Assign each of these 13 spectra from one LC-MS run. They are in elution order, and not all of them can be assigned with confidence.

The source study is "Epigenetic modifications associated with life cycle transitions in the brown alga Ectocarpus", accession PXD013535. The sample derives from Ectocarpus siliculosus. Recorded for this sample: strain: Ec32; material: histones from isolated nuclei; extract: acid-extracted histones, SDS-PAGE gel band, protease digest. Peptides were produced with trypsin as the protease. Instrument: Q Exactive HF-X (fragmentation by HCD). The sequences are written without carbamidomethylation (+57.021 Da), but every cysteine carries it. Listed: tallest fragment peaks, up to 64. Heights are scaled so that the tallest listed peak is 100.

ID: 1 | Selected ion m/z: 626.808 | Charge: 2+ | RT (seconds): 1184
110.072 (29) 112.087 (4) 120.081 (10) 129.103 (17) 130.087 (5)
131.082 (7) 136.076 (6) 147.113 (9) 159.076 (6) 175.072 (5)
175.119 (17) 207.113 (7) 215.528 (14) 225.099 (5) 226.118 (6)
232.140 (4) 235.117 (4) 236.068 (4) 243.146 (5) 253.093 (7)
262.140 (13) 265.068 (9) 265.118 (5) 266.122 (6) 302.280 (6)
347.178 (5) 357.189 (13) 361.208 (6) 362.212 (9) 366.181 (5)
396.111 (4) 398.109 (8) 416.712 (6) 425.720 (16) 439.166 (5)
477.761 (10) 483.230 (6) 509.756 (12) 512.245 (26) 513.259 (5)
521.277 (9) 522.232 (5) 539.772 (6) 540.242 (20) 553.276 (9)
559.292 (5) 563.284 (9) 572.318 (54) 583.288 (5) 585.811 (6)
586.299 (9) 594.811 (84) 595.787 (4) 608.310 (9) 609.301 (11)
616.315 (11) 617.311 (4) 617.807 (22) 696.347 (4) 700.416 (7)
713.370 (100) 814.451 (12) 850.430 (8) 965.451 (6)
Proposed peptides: {"SSLDHPGAQQGR": "98%"}
Formula: C50H81N19O19
Calculated monoisotopic mass: 1251.5956 Da
Bond coverage: 9 of 11
Stretches of unproven order: A8-Q10
Assignments:
110.072 imm(H)
112.087 imm(R-NH3)
175.072 b2
175.119 y1
226.118 internal-PGA
232.140 y2
357.189 y7++
425.720 y8++
483.230 y9++
512.245 a5
522.232 b5-H2O
539.772 y10++
540.242 b5
559.292 y5
583.288 y11++
616.315 y6
617.807 precursor-H2O++
696.347 y7-NH3
713.370 y7
850.430 y8
965.451 y9

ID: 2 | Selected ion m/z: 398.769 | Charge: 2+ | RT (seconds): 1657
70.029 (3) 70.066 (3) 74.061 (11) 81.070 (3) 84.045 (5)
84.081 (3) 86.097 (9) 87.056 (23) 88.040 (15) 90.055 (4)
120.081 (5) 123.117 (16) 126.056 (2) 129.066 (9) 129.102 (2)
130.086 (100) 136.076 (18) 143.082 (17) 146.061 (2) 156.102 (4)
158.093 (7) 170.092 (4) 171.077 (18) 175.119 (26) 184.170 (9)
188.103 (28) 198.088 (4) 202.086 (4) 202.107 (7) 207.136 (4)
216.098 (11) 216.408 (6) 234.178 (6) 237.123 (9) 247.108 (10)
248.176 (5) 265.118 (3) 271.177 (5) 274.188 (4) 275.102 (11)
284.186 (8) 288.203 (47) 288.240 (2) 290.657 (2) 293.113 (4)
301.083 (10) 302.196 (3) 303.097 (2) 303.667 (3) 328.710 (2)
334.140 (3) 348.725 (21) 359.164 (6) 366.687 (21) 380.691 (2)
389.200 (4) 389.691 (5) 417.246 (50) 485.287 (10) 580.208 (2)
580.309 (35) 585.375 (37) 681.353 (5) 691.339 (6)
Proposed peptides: no peptide assigned

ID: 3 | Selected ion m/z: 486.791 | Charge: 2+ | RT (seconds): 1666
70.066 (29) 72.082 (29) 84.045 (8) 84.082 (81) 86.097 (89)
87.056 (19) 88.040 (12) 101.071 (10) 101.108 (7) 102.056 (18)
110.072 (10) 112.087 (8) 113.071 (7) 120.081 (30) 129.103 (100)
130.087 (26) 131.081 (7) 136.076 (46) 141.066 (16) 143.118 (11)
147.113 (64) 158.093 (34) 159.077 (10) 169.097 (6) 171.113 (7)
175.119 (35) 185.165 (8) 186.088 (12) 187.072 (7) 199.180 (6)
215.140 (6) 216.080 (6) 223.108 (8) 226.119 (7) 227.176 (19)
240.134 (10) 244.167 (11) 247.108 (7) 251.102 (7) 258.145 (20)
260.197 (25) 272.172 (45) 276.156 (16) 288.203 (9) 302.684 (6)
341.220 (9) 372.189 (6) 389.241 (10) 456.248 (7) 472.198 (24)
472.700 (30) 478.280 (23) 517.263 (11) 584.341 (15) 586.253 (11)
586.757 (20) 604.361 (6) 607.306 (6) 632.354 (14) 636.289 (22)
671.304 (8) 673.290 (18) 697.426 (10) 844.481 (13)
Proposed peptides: {"KGADLVIEK": "85%", "another sequence or form": "15%"}
Formula: C43H77N11O14
Calculated monoisotopic mass: 971.5651 Da
Bond coverage: 5 of 8
Stretches of unproven order: G2-D4, L5-V6
Assignments:
72.082 imm(V)
84.045 imm(E-H2O)
84.082 imm(K-NH3)
86.097 imm(L/I)
88.040 imm(D)
101.108 a1
102.056 imm(E)
129.103 y1-H2O
130.087 y1-NH3
147.113 y1
169.097 b2-NH3
240.134 b3-NH3
258.145 y2-H2O
276.156 y2
372.189 b4
389.241 y3
478.280 precursor-NH3++
584.341 b6
697.426 b7
844.481 y8

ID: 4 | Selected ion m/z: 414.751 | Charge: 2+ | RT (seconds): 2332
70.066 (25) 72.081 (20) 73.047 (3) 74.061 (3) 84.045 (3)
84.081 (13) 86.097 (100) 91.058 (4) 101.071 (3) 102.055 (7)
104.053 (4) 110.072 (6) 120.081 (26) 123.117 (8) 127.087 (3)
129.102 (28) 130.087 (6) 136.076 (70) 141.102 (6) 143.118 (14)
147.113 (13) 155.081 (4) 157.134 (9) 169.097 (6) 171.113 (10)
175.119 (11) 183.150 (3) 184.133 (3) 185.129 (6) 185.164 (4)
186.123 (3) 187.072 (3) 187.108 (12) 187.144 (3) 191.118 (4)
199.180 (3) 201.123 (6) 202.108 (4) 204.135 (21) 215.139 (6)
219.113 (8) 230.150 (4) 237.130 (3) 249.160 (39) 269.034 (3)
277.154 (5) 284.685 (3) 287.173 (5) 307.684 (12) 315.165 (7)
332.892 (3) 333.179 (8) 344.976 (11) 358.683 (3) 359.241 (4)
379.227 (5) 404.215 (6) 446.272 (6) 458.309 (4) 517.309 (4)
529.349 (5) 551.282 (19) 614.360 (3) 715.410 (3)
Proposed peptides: {"GIEAVLAR": "65%", "ITPAALSR": "15%", "another sequence or form": "20%"}
Assignments (top candidate):
72.081 imm(V)
84.045 imm(E-H2O)
86.097 imm(L/I)
102.055 imm(E)
143.118 a2
171.113 b2
175.119 y1
359.241 y3
458.309 y4
529.349 y5

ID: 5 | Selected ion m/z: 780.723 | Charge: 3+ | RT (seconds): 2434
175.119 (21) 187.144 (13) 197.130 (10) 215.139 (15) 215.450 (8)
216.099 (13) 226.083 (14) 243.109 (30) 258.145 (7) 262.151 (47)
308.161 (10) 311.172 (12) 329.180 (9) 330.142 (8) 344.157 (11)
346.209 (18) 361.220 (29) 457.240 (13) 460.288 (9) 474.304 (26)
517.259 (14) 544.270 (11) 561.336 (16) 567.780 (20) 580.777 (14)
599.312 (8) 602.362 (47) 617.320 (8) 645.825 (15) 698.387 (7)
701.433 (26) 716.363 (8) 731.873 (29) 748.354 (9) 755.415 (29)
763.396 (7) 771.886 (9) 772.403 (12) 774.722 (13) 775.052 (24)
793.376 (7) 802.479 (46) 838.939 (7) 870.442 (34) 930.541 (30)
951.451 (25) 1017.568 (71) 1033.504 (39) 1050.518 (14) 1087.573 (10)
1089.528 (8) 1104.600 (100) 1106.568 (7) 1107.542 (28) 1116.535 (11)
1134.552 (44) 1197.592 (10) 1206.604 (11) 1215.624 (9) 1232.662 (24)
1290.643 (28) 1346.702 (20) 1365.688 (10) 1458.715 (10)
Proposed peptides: no confident match

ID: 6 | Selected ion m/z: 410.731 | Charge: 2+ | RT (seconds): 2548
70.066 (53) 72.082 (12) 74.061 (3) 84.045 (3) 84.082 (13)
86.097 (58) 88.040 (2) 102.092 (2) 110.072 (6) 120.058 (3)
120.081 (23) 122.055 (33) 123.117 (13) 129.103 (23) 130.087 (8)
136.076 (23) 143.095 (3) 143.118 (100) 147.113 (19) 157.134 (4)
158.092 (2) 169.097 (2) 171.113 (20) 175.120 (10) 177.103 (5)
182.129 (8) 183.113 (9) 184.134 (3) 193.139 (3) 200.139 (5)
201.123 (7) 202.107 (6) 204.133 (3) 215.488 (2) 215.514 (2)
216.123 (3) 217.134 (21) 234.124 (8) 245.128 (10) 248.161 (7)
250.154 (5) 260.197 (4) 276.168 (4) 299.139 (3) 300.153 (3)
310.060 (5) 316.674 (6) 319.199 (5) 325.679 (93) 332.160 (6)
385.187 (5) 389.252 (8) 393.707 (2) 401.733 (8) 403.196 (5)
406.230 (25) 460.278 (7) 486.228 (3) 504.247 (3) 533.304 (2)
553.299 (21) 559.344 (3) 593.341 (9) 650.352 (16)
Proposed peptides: {"GLPFSATK": "95%"}
Formula: C38H61N9O11
Calculated monoisotopic mass: 819.4491 Da
Bond coverage: 6 of 7
Stretches of unproven order: G1-L2
Assignments:
70.066 imm(P)
74.061 imm(T)
84.082 imm(K-NH3)
86.097 imm(L/I)
120.081 imm(F)
129.103 y1-H2O
130.087 y1-NH3
143.118 a2
147.113 y1
171.113 b2
217.134 internal-PF-CO
245.128 internal-PF
248.161 y2
250.154 b3-H2O
316.674 y6-H2O++
319.199 y3
325.679 y6++
332.160 internal-PFS
403.196 internal-PFSA
406.230 y4
504.247 internal-PFSAT
553.299 y5
650.352 y6

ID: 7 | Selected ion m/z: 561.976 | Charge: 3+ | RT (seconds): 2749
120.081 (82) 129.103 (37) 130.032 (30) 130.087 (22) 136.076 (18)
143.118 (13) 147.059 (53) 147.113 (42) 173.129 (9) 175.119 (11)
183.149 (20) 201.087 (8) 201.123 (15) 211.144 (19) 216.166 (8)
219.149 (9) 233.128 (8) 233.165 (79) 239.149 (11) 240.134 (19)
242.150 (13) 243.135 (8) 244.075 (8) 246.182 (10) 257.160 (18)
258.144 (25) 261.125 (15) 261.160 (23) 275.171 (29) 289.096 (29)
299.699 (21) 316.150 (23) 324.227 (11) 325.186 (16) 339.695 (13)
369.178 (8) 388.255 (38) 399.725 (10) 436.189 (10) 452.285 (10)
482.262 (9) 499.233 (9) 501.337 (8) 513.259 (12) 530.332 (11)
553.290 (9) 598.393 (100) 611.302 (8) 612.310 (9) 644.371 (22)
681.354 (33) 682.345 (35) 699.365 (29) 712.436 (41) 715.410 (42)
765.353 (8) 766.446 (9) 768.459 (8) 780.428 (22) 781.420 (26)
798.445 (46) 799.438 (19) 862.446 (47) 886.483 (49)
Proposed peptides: unknown

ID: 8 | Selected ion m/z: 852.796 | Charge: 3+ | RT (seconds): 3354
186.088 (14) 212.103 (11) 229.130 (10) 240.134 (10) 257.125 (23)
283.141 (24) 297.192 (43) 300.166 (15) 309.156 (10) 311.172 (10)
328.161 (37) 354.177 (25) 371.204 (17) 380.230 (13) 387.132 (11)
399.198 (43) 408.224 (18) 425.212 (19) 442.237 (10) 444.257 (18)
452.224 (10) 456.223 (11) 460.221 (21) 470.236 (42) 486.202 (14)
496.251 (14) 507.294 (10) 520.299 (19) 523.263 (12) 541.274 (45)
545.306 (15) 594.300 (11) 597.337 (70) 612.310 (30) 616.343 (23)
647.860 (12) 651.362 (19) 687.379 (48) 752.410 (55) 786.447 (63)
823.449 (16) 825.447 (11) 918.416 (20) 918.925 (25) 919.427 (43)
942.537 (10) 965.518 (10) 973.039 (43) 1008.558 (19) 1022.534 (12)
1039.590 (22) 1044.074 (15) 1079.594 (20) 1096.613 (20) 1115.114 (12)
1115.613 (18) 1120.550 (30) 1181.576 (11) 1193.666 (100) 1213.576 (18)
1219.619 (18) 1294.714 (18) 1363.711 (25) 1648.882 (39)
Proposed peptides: no confident match

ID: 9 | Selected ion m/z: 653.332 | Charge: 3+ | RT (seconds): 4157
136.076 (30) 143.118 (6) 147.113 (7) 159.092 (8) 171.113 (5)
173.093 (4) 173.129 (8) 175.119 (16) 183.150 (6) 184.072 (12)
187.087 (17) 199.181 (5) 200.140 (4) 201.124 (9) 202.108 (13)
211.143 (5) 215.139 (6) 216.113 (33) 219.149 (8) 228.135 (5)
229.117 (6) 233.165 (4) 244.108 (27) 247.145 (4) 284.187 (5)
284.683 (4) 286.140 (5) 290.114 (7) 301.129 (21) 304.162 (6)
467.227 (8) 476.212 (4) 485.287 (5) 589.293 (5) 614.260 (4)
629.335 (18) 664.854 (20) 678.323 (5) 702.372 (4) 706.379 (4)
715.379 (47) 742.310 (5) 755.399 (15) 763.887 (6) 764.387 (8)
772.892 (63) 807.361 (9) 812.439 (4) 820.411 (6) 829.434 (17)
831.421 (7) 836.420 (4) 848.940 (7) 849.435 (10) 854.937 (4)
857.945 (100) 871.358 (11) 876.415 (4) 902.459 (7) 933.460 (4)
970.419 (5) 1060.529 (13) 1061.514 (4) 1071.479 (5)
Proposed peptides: {"GWGLDTASLNNALNEARR": "90%"}
Formula: C82H132N28O28
Calculated monoisotopic mass: 1956.9766 Da
Bond coverage: 7 of 17
Stretches of unproven order: G1-W2, S8-R17
Assignments:
143.118 internal-GL-CO
159.092 imm(W)
171.113 internal-GL
173.093 internal-TA
173.129 internal-SL-CO
175.119 y1
200.140 internal-LN-CO
201.124 internal-SL
216.113 a2
228.135 internal-LN
229.117 internal-LD
244.108 b2
286.140 internal-GLD
301.129 b3
629.335 y11++
664.854 y12++
706.379 y13-H2O++
715.379 y13++
763.887 y14-H2O++
764.387 y14-H2O++ iso1
772.892 y14++
812.439 y7-NH3
829.434 y15++
848.940 y16-H2O++
849.435 y16-NH3++
857.945 y16++

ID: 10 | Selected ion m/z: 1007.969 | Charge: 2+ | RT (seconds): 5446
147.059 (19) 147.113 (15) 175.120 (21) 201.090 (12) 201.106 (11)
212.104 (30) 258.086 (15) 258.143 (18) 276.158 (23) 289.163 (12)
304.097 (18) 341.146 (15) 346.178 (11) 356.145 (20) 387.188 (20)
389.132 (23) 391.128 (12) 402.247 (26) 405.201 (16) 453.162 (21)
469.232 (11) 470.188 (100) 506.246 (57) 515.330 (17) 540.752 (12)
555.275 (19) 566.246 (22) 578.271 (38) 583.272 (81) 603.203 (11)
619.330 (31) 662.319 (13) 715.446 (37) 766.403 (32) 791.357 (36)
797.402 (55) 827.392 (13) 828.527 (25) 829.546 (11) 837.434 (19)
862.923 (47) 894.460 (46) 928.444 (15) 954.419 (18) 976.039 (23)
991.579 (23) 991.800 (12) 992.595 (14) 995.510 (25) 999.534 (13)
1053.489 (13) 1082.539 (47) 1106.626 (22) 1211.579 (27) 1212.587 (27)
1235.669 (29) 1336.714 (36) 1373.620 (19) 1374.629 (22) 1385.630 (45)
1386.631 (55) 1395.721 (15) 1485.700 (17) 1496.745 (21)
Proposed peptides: no peptide assigned

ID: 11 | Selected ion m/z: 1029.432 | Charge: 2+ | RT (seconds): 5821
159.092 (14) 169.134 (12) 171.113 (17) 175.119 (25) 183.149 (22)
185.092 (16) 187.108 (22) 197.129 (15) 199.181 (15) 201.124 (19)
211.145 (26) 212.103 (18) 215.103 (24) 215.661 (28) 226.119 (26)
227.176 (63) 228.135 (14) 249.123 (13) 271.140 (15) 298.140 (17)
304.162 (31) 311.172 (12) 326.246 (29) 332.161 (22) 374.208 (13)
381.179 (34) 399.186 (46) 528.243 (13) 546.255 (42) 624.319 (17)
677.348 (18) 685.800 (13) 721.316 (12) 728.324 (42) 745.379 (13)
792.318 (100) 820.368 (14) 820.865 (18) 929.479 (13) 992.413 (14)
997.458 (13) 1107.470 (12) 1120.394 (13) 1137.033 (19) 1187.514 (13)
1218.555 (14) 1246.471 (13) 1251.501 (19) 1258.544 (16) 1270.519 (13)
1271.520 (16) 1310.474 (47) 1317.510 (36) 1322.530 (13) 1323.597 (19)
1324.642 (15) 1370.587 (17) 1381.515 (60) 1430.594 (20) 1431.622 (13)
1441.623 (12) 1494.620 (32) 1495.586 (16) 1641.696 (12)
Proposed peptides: no reliable match

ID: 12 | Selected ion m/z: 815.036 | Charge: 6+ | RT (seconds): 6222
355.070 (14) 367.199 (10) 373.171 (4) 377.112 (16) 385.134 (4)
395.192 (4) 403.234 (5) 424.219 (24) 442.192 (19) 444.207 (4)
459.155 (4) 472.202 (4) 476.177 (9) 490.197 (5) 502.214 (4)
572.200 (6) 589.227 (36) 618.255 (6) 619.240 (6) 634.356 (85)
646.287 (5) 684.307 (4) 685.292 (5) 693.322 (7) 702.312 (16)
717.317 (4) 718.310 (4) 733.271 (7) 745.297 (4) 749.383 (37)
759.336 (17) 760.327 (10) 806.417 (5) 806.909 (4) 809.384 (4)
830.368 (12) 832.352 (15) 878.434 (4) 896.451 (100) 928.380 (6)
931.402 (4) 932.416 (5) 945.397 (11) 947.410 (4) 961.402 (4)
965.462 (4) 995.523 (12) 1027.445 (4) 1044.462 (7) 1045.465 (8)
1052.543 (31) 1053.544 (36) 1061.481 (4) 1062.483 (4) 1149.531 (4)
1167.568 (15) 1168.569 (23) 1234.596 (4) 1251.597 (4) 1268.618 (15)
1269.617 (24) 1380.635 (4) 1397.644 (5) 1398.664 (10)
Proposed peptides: no peptide assigned

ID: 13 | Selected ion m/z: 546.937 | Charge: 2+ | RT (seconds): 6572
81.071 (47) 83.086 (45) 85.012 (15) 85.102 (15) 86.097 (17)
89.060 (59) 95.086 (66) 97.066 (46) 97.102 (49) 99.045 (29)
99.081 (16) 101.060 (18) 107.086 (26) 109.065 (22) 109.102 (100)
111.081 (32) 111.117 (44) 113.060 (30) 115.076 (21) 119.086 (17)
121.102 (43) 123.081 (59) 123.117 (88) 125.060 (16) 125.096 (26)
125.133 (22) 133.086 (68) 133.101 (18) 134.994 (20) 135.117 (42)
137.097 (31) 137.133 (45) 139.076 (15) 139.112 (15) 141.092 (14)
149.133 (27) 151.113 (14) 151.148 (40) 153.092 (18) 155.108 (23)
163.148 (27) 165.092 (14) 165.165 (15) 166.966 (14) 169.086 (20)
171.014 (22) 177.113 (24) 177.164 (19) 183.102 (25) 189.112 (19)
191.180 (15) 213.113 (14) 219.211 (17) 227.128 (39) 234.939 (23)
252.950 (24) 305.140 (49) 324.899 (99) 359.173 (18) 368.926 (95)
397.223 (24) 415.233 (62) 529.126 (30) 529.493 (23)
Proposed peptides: no confident match